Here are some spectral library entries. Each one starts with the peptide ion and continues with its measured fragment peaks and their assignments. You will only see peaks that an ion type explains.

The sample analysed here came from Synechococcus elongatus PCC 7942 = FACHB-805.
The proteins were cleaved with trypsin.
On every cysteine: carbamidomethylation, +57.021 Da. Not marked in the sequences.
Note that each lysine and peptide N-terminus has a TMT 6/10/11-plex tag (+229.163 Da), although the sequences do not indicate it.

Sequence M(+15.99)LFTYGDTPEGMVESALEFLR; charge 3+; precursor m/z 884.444
> 120.08; 0.782 (imm F)
> 136.08; 1.000 (imm Y)
> 175.12; 0.711 (y1+)
> 230.17; 0.920 (whole tag)
> 284.12; 0.926 (int(PEG))
> 435.27; 0.308 (y3+)
> 637.36; 0.303 (b3+)
> 674.41; 0.313 (b4-CH4SO+)
> 738.41; 0.409 (b4+)
> 835.47; 0.475 (y7+)
> 964.51; 0.685 (y8+)
> 1009.52; 0.557 (b7-CH4SO+)
> 1063.58; 0.493 (y9+)
> 1073.52; 0.299 (b7+)
> 1174.56; 0.277 (b8+)
> 1251.64; 0.377 (y11+)
Est. probability: 90%